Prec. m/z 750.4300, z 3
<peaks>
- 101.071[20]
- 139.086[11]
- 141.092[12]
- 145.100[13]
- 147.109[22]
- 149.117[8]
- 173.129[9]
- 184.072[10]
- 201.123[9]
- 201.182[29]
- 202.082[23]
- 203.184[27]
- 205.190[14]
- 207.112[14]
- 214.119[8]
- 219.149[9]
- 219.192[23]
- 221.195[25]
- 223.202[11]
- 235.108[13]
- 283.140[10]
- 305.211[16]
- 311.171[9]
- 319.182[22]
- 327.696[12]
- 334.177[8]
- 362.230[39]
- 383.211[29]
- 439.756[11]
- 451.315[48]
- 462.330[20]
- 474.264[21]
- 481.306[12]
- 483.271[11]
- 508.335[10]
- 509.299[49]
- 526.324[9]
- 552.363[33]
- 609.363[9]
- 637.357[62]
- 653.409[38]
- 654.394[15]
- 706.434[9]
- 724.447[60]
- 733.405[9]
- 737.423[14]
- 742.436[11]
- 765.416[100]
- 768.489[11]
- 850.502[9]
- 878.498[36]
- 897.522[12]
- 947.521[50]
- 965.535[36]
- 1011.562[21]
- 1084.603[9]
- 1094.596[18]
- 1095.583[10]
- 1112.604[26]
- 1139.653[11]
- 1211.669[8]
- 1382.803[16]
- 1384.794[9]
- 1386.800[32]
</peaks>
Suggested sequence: [+304.2054]-GFQQISFVNSIATTK[+304.2054] 99%
Chemical formula: C88[13C]14H165N25[15N]2O29; Mass error: +0.2 ppm; Explained intensity: 60%; Bond coverage: 12 of 14; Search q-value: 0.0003; Stretches of unproven order: N9-I11
Interpreted peaks:
101.071: immonium Q
173.129: IS-CO internal
184.072: NS-H2O internal
201.123: IS internal
202.082: NS internal
207.112: SF-CO internal
214.119: VN internal
235.108: SF internal
305.211: intact tag
362.230: b1
451.315: y1
481.306: a2
509.299: b2
552.363: y2
609.363: a3
637.357: b3
653.409: y3
706.434: y4-H2O
724.447: y4
737.423: a4
765.416: b4
850.502: a5
878.498: b5
947.521: b6-H2O
965.535: b6
1084.603: a7
1094.596: b7-H2O
1095.583: b7-NH3
1112.604: b7
1211.669: b8

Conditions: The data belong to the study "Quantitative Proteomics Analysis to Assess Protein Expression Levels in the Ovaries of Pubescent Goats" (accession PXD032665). Sample origin: Capra hircus. Sample conditions: strain: Anhui white goat; material: ovary; itraq mix: prepubertal and pubertal ovaries. Cleavage enzyme: trypsin. The mass spectrometer used for acquisition was Q Exactive HF.